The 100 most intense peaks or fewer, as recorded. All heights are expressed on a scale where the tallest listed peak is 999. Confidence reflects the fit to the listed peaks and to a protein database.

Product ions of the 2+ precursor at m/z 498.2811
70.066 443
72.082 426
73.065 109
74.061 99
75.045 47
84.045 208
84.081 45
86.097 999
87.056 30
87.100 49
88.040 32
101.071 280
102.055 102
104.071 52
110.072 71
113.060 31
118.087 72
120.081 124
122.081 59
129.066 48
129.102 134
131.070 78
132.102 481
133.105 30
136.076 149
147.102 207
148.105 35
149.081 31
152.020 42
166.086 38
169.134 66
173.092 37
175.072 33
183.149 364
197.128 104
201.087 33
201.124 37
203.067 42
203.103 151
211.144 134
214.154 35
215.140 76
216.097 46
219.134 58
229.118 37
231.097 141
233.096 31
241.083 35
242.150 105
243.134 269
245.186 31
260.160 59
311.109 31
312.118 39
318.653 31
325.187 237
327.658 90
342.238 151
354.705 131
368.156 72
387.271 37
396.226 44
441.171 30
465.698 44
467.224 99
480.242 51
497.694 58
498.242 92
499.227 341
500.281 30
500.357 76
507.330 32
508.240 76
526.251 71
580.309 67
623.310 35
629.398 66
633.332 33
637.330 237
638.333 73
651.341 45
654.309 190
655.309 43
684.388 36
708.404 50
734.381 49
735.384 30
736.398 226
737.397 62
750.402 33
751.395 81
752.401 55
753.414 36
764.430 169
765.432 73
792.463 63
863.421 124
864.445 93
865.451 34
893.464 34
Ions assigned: 132.102 (y1 +L) | 260.160 (y2 +Q) | 231.097 (b2 +TE) | 368.156 (b3 +H) | 467.224 (b4 +V) | 580.309 (b5 +L) | 637.330 (b6 +G) | 736.398 (b7 +V) | 242.150 (y2-H2O) | 243.134 (y2-NH3) | 74.061 (a1) | 203.103 (a2) | 708.404 (a7) | 72.082 (imm. V) | 84.045 (imm. E-H2O) | 86.097 (imm. L/I) | 101.071 (imm. Q) | 102.055 (imm. E) | 110.072 (imm. H) | 87.100 (imm. L/I 13C) | 133.105 (y1 13C) | 638.333 (b6 13C) | 737.397 (b7 13C)
Peptide matches:
- TEHVLGVQL | confident
Modified residues: none
Error: +2.9 ppm
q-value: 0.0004
From protein: Transmembrane protein 231 (TMEM231, Q9H6L2)
Position in protein: 129-137
Species: Homo sapiens
Observed mass: 994.548 Da
Probable second peptide in the scan: SDYEIVRL (2+, m/z 497.76): 203.067 (b2) | 387.271 (y3) | 500.357 (y4) | 629.398 (y5) | 792.463 (y6) | 863.421 (b7)

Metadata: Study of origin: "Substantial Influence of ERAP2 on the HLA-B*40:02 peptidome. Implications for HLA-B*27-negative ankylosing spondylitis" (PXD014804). Sample species: Homo sapiens. Sample details: strain: HMy2.C1R transfected with HLA-B*40:02; material: B lymphoblastoid cells; extract: HLA class I-bound peptides (W6/32 immunoaffinity, acid elution). The peptides were not produced by a protease digestion step. Data were collected with HCD fragmentation on Q Exactive.